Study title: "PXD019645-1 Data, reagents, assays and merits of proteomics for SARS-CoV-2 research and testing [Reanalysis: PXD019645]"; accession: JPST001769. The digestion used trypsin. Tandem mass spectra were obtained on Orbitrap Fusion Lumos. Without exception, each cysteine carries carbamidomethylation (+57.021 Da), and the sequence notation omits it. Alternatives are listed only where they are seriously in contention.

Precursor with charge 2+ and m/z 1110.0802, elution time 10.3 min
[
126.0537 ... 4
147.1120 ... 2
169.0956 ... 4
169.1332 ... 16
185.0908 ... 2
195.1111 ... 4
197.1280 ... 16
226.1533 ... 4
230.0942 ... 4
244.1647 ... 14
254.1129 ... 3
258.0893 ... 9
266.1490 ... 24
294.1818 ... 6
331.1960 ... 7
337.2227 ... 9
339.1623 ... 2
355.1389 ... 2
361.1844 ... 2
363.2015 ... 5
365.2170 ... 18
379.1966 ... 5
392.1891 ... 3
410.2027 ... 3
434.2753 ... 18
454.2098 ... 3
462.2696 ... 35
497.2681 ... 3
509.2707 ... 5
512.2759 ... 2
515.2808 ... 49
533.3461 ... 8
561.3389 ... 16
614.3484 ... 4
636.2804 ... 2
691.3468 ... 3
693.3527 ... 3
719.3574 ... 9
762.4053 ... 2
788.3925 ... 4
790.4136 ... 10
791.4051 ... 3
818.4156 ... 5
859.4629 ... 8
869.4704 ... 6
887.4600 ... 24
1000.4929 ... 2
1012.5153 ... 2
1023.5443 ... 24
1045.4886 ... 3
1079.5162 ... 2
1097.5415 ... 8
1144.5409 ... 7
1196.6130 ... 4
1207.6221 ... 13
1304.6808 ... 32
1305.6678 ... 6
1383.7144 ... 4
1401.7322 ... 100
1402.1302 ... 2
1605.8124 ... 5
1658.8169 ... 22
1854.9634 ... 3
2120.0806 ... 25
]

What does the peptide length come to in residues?
A total of 23 residues.

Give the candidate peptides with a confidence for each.
VPPAPVPCPPPSPGPSAVPSSPK
Confidence in the match: firm

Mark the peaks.
y15	1401.7322
y5	515.2808
b5	462.2696
y14	1304.6808
y22	2120.0806
PPA internal	266.1490
y11	1023.5443
y17	1658.8169
a5	434.2753
b4	365.2170
b2	197.1280
a2	169.1332
b6	561.3389
y2	244.1647
y13	1207.6221
PC internal	258.0893
a4	337.2227
a6	533.3461
y3	331.1960
b3	294.1818
y9	869.4704
PPAP internal	363.2015
PGPSAV internal	509.2707
PPPS internal	379.1966
b17	1605.8124
b8	818.4156
PP internal	195.1111
y6	614.3484
PC-CO internal	230.0942
y15-H2O	1383.7144
b12	1196.6130
PA internal	169.0956
y2-H2O	226.1533
PGPSA internal	410.2027
y5-H2O	497.2681
PVPC internal	454.2098
y1	147.1120
PCPPPS internal	636.2804
PS internal	185.0908
y11++	512.2759

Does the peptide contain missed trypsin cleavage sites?
Zero missed sites.

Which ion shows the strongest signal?
The peak at m/z 1401.7322 belongs to y15, i.e. the last 15 residues (PPPSPGPSAVPSSPK), charge 1+.

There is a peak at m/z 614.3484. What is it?
The annotation at m/z 614.3484 is y6, which stands for the last 6 residues (VPSSPK), charge 1+.

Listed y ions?
y1, y2, y3, y5, y6, y9, y11, y13, y14, y15, y17 and y22.